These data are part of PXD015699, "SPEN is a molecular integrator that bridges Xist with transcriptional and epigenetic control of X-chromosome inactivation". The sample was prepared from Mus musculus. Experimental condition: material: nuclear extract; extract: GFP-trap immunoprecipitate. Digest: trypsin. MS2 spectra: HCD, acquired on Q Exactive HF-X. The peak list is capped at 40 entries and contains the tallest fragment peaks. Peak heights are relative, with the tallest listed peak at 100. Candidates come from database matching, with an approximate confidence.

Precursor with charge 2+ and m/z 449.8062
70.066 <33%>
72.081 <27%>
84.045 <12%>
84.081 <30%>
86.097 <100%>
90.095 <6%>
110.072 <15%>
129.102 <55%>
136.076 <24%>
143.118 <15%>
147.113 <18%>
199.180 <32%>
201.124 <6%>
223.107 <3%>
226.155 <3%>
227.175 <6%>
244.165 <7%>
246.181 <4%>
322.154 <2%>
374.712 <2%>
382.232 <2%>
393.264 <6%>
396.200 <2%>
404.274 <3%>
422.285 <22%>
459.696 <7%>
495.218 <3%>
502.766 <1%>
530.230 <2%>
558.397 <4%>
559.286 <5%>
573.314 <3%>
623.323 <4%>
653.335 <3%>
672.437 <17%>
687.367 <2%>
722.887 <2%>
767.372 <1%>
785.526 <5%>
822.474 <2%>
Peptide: ILNK[Label:13C(6)15N(2)]PGLK[Label:13C(6)15N(2)]
Reliability: 0.70
Other candidates: LLNK[Label:13C(6)15N(2)]PGLK[Label:13C(6)15N(2)], probability 0.25
These differ only by I and L, which have the same mass.
Observed mass: 897.598 Da
Labelled peaks (first sequence):
* 70.066 = immonium P
* 86.097 = immonium L/I
* 199.180 = a2+
* 227.175 = b2+
* 393.264 = y7++
* 404.274 = y4-H2O+
* 422.285 = y4+
* 558.397 = y5+
* 672.437 = y6+
* 785.526 = y7+